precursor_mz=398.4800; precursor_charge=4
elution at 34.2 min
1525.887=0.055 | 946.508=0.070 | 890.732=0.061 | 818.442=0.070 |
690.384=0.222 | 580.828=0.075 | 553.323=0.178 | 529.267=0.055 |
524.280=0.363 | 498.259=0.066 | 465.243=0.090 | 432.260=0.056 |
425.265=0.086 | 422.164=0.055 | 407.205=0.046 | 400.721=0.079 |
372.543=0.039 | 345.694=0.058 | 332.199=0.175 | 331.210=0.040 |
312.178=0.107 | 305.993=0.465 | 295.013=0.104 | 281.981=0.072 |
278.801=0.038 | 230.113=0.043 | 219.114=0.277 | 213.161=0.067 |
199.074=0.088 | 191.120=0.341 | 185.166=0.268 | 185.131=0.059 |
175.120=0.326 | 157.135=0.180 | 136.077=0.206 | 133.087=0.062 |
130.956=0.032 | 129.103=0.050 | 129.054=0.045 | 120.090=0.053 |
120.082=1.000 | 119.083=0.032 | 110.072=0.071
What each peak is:
175.120 y(1) +R
312.178 y(2) +H
425.265 y(3) +I
553.323 y(4) +Q
690.384 y(5) +H
345.694 y(5)++
818.442 y(6) +Q
946.508 y(7) +Q
524.280 y(8)++ +T
580.828 y(9)++ +I
219.114 b(2) +FA
332.199 b(3) +I
465.243 y(7)-NH3++
191.120 a(2)
157.135 internal-AI-CO
185.131 internal-AI
185.166 internal-IV-CO
213.161 internal-IV
230.113 internal-TQ
110.072 H immonium
120.082 F immonium
Leading candidate: FAIVITQQHQIHR (0.99)
Modified residues: none
Elemental formula: C72H115N23O18
Calculated mass: 1589.8790 Da
Error: +7.4 ppm
Bonds covered: 11 of 12
Source protein: Nuclear receptor coactivator 5 (NCOA5, Q9HCD5)
Location: 252-264
Observed mass: 1589.891 Da

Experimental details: Origin (species): Homo sapiens. Peptide fragmentation: HCD.